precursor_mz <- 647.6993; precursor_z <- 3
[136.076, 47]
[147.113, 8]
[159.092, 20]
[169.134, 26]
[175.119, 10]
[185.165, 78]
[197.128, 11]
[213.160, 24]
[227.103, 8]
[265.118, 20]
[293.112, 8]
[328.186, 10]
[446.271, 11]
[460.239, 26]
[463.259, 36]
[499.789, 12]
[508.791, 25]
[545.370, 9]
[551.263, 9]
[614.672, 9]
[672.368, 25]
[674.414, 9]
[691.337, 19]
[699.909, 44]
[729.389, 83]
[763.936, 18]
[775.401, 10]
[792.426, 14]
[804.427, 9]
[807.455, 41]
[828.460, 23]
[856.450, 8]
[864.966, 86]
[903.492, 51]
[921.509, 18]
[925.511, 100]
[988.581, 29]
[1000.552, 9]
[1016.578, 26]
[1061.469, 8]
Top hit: unknown

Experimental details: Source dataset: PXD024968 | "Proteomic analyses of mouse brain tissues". The sample material stems from Mus musculus. The peptides come from proteins digested with trypsin. Run on Q Exactive HF, fragmented with HCD.